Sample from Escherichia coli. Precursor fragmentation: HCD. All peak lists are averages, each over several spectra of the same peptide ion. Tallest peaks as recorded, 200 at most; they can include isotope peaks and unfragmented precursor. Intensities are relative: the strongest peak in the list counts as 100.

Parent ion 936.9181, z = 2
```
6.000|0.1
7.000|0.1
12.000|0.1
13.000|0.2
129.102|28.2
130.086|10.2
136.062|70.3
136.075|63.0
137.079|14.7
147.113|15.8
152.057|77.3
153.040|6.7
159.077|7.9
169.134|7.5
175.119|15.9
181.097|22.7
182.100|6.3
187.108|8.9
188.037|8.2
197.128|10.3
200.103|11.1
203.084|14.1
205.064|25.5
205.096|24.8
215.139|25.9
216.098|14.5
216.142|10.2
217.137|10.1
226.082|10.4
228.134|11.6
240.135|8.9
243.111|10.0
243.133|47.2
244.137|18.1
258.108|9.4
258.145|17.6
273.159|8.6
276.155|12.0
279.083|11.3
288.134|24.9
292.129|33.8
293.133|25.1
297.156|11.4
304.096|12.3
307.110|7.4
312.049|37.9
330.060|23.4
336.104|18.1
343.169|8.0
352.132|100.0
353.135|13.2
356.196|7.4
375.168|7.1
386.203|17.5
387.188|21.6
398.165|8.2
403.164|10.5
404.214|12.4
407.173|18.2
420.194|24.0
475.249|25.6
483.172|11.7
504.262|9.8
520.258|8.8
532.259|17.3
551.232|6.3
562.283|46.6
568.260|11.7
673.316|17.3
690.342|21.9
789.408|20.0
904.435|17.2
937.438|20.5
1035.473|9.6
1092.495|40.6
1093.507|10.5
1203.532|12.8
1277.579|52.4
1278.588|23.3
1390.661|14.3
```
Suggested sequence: FGM[+15.9949]MLGQGMDVQSAQEK, good
Theoretical neutral mass: 1871.8216 Da
Backbone bonds with an ion: 14 of 16
Source protein: Glycerol-3-phosphate dehydrogenase [NAD(P)+] (gpsA, P0A6S7)
Taxon: Escherichia coli
Stretches of unproven order: F1-G2, G6-Q7
Fragment ions: 129.102 [y1-18]; 130.086 [y1-17]; 147.113 [y1]; 205.096 [b2]; 243.111 [internal-GQG]; 258.145 [y2-18]; 276.155 [y2]; 288.134 [b3-64]; 304.096 [internal-GMD]; 336.104 [internal-GM[+15.9949]M]; 352.132 [b3]; 353.135 [b3 isotope]; 356.196 [internal-LGQG]; 386.203 [y3-18]; 387.188 [y3-17]; 403.164 [internal-GMDV]; 404.214 [y3]; 475.249 [y4]; 483.172 [b4]; 532.259 [b5-64]; 562.283 [y5]; 673.316 [y6-17]; 690.342 [y6]; 789.408 [y7]; 904.435 [y8]; 1035.473 [y9]; 1092.495 [y10]; 1093.507 [y10 isotope]; 1203.532 [y11-17]; 1277.579 [y12]; 1278.588 [y12 isotope]; 1390.661 [y13]